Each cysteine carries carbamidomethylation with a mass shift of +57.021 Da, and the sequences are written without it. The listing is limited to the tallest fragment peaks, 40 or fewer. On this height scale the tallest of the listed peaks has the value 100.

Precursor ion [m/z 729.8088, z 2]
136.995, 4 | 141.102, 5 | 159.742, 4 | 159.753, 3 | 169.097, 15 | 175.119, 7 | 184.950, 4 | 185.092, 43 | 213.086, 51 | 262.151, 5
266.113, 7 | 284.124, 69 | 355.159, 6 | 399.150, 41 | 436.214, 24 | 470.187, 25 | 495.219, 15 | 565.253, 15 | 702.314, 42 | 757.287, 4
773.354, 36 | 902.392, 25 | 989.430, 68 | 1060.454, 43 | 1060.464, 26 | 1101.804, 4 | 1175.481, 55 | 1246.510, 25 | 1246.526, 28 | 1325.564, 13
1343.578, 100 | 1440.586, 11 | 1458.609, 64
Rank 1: DPADASEAHESSSR
Estimated confidence: high, 99%
Chemical formula: C56H87N19O27
Precursor mass error: +0.8 ppm
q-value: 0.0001
Protein match: Secretogranin-1 (CHGB, P05060)
Taxon: Homo sapiens
Order not shown by the fragments: none
Peak labels: 141.102 PA-28 internal, 169.097 PA internal, 175.119 y1, 185.092 a2, 213.086 b2, 262.151 y2, 266.113 b3-18, 284.124 b3, 355.159 PADA internal, 399.150 b4, 436.214 y4, 470.187 b5, 495.219 y9(2+), 565.253 y5, 702.314 y6, 773.354 y7, 902.392 y8, 989.430 y9, 1060.464 y10, 1175.481 y11, 1246.526 y12, 1325.564 y13-18, 1343.578 y13, 1458.609 parent

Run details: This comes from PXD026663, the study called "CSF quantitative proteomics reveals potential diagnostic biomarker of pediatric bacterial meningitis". The sample is from Homo sapiens. Experimental condition: material: cerebrospinal fluid. The protease here was trypsin. Tandem mass spectra were obtained on Q Exactive. Multiply charged fragments may be listed at their singly charged m/z, since the data were charge-deconvoluted.